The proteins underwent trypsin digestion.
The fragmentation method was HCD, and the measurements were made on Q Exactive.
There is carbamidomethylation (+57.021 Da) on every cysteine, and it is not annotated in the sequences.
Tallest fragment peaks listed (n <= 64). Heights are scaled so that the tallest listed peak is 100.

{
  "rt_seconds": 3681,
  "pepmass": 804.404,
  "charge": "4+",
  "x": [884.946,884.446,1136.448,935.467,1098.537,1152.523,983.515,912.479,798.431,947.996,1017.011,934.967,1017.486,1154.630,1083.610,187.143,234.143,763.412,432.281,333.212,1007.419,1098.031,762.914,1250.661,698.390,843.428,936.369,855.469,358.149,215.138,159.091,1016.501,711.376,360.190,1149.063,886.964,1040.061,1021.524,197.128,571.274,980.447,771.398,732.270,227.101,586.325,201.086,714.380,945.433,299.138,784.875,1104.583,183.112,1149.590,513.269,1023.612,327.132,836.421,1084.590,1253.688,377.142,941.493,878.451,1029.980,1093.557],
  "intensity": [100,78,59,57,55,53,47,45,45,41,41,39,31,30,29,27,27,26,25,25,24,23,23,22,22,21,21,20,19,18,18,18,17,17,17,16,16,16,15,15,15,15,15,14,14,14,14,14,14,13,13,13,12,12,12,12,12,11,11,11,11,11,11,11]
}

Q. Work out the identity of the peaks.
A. 234.143 y2 | 333.212 y3 | 432.281 y4 | 1083.610 y9 | 1154.630 y10 | 1253.688 y11 | 698.390 y13^2 | 762.914 y14^2 | 798.431 y15^2 | 912.479 y17^2 | 947.996 y18^2 | 983.515 y19^2 | 1040.061 y20^2 | 1104.583 y21^2 | 377.142 b3 | 732.270 b6 | 936.369 b8 | 1007.419 b9 | 1136.448 b10 | 763.412 y14^2+i

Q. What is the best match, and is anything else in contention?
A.
1) FDNPEEGFAELAADLAEAAVAHCQLIVVSK | 90%

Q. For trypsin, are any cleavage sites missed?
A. No site was missed.